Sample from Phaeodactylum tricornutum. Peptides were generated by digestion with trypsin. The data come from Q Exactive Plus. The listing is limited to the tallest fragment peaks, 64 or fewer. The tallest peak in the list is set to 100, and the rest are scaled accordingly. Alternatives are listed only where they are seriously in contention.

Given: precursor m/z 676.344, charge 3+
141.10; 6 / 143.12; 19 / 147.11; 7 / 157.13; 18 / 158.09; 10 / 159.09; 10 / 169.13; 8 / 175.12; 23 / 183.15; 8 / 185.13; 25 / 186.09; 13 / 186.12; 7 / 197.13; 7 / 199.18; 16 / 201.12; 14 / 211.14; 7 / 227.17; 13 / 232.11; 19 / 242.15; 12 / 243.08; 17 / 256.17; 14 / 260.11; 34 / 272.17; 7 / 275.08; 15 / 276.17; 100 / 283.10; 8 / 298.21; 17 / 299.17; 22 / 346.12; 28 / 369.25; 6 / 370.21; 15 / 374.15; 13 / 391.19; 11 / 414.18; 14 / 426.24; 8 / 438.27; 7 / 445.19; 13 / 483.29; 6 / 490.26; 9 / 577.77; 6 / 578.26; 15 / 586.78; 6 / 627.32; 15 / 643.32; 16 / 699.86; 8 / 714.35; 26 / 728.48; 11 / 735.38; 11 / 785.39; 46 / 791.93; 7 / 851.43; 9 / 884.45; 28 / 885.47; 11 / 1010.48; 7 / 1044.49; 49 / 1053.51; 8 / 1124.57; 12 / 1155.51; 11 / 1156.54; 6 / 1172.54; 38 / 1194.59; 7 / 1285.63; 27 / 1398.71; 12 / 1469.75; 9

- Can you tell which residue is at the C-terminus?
  Arginine, R.

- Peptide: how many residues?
  The peptide has 18 residues.

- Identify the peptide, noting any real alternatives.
  1) VC[Carbamidomethyl]NALALLQC[Carbamidomethyl]VASHVDTR, probability 99%

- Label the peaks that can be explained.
  y1 175.12
y2 276.17
y3 391.19
y4 490.26
y5 627.32
y6 714.35
y7 785.39
y8 884.45
y9 1044.49
y10 1172.54
y10++ 586.78
y11 1285.63
y11++ 643.32
y12 1398.71
y12++ 699.86
y13 1469.75
y13++ 735.38
b2 260.11
b3 374.15
b4 445.19
y1-NH3 158.09
y10-H2O++ 577.77
y10-NH3++ 578.26
a2 232.11
int AL-CO 157.13
int AL 185.13
int NA 186.09
int LL-CO 199.18
int LL 227.17
int LQ 242.15
int ALA 256.17
int C[Carbamidomethyl]N 275.08
int LAL 298.21
int NAL 299.17
int C[Carbamidomethyl]NA 346.12
int ALAL 369.25
int NALA 370.21